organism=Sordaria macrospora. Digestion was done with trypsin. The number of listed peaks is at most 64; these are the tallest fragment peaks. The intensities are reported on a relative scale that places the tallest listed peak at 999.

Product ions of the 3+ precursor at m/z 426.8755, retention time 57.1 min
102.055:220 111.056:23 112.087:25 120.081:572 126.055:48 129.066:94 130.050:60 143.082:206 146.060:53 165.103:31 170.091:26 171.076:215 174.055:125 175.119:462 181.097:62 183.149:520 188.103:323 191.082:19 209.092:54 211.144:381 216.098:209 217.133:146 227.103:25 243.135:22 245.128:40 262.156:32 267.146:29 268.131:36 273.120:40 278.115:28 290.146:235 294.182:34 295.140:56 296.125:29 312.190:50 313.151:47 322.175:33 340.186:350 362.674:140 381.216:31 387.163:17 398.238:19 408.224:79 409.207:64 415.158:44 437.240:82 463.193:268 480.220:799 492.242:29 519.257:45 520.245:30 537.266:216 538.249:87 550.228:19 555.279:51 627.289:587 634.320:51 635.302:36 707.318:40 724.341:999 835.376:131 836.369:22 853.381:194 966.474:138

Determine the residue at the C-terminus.
Residue: arginine (R).

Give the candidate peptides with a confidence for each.
NTPLEPFW[Trp->Kynurenin]DR, probability 90%

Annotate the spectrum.
175.119 -> y1; 290.146 -> y2; 480.220 -> y3; 627.289 -> y4; 724.341 -> y5; 362.674 -> y5²⁺; 853.381 -> y6; 966.474 -> y7; 216.098 -> b2; 313.151 -> b3; 555.279 -> b5; 273.120 -> y2-NH3; 463.193 -> y3-NH3; 707.318 -> y5-NH3; 835.376 -> y6-H2O; 295.140 -> b3-H2O; 296.125 -> b3-NH3; 408.224 -> b4-H2O; 409.207 -> b4-NH3; 537.266 -> b5-H2O; 538.249 -> b5-NH3; 634.320 -> b6-H2O; 635.302 -> b6-NH3; 188.103 -> a2; 183.149 -> internal-PL-CO; 209.092 -> internal-EP-H2O; 211.144 -> internal-PL; 217.133 -> internal-PF-CO; 227.103 -> internal-EP; 243.135 -> internal-LE; 245.128 -> internal-PF; 294.182 -> internal-TPL-H2O; 312.190 -> internal-TPL; 322.175 -> internal-PLE-H2O; 340.186 -> internal-PLE; 437.240 -> internal-PLEP; 550.228 -> internal-PFW[Trp->Kynurenin]D; 102.055 -> Imm-E; 112.087 -> Imm-R-NH3; 120.081 -> Imm-F

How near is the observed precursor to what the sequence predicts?
The theoretical value, m/z 426.8753, yields a relative error of +0.5 ppm.